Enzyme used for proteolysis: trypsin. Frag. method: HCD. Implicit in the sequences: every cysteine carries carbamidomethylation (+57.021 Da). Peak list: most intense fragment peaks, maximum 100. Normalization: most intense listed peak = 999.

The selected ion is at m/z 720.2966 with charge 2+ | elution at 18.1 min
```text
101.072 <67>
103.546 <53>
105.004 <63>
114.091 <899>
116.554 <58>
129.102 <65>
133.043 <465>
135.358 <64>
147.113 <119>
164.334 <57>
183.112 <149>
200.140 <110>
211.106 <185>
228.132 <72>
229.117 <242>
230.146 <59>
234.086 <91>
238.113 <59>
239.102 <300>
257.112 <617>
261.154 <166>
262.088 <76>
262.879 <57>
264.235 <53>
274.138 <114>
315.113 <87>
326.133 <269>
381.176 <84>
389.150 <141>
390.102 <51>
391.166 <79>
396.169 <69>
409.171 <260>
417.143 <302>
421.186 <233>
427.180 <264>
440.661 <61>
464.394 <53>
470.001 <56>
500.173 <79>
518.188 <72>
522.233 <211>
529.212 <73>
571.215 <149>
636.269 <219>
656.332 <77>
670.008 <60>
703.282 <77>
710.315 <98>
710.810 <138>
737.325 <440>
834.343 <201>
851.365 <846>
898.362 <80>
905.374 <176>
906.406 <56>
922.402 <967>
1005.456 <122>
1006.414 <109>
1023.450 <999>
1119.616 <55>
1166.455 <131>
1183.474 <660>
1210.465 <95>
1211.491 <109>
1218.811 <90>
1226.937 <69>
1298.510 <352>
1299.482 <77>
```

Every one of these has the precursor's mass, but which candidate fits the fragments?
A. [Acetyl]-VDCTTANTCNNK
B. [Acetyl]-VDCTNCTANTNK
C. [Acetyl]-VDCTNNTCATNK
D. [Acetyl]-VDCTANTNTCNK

D, namely [Acetyl]-VDCTANTNTCNK.

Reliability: 0.99
Matched peaks: 114.091 a1, 129.102 y1-H2O, 133.043 immonium C(cam), 147.113 y1, 229.117 a2, 239.102 b2-H2O, 257.112 b2, 261.154 y2, 389.150 a3, 417.143 b3, 421.186 y3, 518.188 b4, 522.233 y4, 571.215 b5-H2O, 636.269 y5, 737.325 y6, 834.343 y7-NH3, 851.365 y7, 905.374 y8-NH3, 922.402 y8, 1006.414 y9-NH3, 1023.450 y9, 1166.455 y10-NH3, 1183.474 y10, 1298.510 y11